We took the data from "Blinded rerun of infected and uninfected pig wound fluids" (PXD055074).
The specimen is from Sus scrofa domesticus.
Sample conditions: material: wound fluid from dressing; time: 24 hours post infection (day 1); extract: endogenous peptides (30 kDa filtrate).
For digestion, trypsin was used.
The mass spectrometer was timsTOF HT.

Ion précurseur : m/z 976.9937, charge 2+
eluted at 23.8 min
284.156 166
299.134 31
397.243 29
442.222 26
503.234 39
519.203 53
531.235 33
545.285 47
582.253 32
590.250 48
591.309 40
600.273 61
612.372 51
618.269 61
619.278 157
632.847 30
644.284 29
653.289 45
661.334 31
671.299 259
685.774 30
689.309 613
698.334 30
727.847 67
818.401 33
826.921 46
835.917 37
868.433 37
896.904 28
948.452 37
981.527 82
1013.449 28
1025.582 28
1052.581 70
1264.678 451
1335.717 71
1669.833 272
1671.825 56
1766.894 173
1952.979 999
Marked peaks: 284.156 y3 | 299.134 b4-18 | 397.243 y4 | 519.203 b6 | 600.273 b7-18 | 612.372 y6 | 618.269 b7 | 632.847 y12^2 | 671.299 b8-18 | 689.309 b8 | 1052.581 y10-18 | 1264.678 y12 | 1335.717 y13 | 1669.833 b17 | 1766.894 b18 | 1952.979 precursor
Matches:
- SAASSDVAPPETDISKLPPA [90%]
Mods: none | Theoretical neutral mass: 1951.9739 Da | Explained intensity: 76% | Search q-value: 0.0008 | Specificity: one end was not made by the enzyme